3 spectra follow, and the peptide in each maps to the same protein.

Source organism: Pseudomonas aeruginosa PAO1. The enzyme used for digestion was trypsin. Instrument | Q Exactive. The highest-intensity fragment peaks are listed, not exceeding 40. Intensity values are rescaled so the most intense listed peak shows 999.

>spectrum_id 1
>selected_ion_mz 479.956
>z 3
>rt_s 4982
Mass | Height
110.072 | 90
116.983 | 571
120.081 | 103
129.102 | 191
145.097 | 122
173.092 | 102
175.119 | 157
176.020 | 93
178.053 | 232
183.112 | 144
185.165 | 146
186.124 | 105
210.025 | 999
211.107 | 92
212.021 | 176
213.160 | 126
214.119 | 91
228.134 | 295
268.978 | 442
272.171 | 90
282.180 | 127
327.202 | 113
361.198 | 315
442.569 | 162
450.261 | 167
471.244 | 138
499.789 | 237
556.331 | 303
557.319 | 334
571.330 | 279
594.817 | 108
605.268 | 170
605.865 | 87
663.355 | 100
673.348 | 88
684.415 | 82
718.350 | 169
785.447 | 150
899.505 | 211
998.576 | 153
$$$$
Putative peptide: LNVLVNTLGKNPR (very strong)
Ion assignments: 175.119 is y1, 211.107 is b2-NH3, 228.134 is b2, 272.171 is y2, 327.202 is b3, 450.261 is y8++, 499.789 is y9++, 556.331 is y10++, 571.330 is y5, 605.865 is y11++, 684.415 is y6, 899.505 is y8, 998.576 is y9

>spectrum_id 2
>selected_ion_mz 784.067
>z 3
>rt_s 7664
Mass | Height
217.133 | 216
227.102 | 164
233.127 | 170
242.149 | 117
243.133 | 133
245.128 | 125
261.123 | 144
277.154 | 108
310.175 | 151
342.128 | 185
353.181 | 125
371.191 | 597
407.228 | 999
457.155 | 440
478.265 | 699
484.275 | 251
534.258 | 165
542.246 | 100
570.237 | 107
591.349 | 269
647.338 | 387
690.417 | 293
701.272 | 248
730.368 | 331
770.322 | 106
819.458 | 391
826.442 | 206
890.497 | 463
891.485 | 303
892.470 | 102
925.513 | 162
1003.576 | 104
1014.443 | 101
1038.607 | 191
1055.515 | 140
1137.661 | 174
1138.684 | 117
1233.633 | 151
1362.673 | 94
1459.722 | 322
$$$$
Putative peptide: IEQLYPFPEDDLAEVLAPYK (very strong)
Ion assignments: 217.133 is int. PF-CO, 227.102 is int. PE, 233.127 is int. YP-CO, 242.149 is int. QL, 243.133 is b2, 245.128 is int. PF, 261.123 is int. YP, 277.154 is int. LY, 310.175 is y2, 342.128 is int. PED, 353.181 is b3-H2O, 371.191 is b3, 407.228 is y3, 457.155 is int. PEDD, 478.265 is y4, 484.275 is b4, 534.258 is int. EQLY, 570.237 is int. PEDDL, 591.349 is y5, 647.338 is b5, 690.417 is y6, 701.272 is int. PFPEDD, 730.368 is y13++, 819.458 is y7, 890.497 is y8, 1003.576 is y9, 1233.633 is y11, 1362.673 is y12, 1459.722 is y13

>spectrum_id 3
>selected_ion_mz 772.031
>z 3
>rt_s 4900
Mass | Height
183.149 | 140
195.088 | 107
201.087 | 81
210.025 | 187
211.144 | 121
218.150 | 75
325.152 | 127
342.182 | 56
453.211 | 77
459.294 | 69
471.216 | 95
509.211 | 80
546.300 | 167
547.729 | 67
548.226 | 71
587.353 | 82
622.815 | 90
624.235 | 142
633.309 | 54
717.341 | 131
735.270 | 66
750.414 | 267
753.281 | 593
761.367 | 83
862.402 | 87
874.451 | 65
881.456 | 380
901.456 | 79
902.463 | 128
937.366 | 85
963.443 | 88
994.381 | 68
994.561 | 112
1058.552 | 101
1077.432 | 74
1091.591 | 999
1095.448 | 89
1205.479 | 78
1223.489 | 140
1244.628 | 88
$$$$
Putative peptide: GHNEADEPSGTQPLMYQQIAK (very strong)
Ion assignments: 183.149 is int. PL-CO, 195.088 is b2, 201.087 is int. EA, 211.144 is int. PL, 218.150 is y2, 459.294 is y4, 509.211 is b5, 546.300 is y9++, 548.226 is b11++, 587.353 is y5, 624.235 is b6, 633.309 is int. PLMYQ, 735.270 is b7-H2O, 750.414 is y6, 753.281 is b7, 761.367 is int. PLMYQQ, 881.456 is y7, 937.366 is b9, 994.381 is b10, 1077.432 is b11-H2O, 1091.591 is y9, 1205.479 is b12-H2O, 1223.489 is b12

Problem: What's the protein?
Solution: 2-oxoglutarate dehydrogenase E1 component (sucA, Q9I3D3).

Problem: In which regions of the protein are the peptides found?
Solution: LNVLVNTLGKNPR (270-282), GHNEADEPSGTQPLMYQQIAK (465-485), IEQLYPFPEDDLAEVLAPYK (853-872).

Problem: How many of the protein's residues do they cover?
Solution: covered=54; length=943 residues; coverage=6%